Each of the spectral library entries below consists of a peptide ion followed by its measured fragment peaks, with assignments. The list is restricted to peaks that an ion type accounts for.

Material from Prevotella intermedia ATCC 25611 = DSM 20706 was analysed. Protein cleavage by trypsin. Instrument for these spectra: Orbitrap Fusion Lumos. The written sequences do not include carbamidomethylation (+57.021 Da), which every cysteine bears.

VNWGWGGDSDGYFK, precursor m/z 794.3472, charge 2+
(159.092,1000) "imm(W)"
(945.396,851) "y9"
(1188.496,556) "y11"
(214.119,501) "b2"
(514.267,364) "y4"
(1131.474,321) "y10"
(716.327,260) "y6"
(294.182,212) "y2"
(301.130,200) "int. NW"
(888.374,200) "y8"
(440.194,190) "b4-17"
(136.076,152) "imm(Y)"
(273.135,147) "int. NW-28"
(244.109,143) "int. WG"
(197.092,142) "b2-17"
(358.152,138) "int. NWG"
(129.102,118) "y1-18"
(147.113,110) "y1"
(1374.578,95) "y12"
(400.198,87) "b3"
(457.220,81) "b4"
(629.295,80) "y5"
(120.081,78) "imm(F)"
(186.124,72) "a2"
(927.388,59) "y9-18"
(831.352,58) "y7"
(130.086,49) "y1-17"
Match probability: 0.99

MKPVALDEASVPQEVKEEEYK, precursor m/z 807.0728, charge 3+
(1278.620,1000) "y10"
(129.102,913) "y1-18"
(639.815,446) "y10^2+"
(169.133,294) "int. PV-28"
(268.165,267) "int. PVA"
(310.176,190) "y2"
(825.399,164) "y6"
(197.128,162) "int. PV"
(1080.539,160) "y19^2+"
(355.161,138) "int. PQE"
(982.979,129) "y17^2+ M+1"
(1053.507,129) "y8"
(496.276,122) "int. PVALD"
(260.143,106) "b2"
(924.467,106) "y7"
(147.113,96) "y1"
(982.479,91) "y17^2+"
(1464.721,89) "y12"
(625.319,84) "int. PVALDE"
(226.118,81) "int. PQ"
(381.250,76) "int. PVAL"
(316.113,73) "int. DEA"
(1779.830,71) "y15"
(454.229,70) "int. VPQE"
(136.075,67) "imm(Y)"
(890.418,66) "y15^2+"
(1535.757,61) "y13"
(720.695,60) "y19^3+"
(1042.521,60) "b10"
(697.305,59) "y5"
(1377.685,58) "y11"
(1181.568,55) "y9"
(711.369,55) "int. PQEVKE"
(245.077,54) "int. DE"
(582.324,54) "int. PQEVK"
(1024.516,49) "b10-18"
(1260.610,48) "y10-18"
(1141.594,45) "b11"
(429.198,41) "int. ALDE"
(1123.586,38) "b11-18"
Match probability: 0.99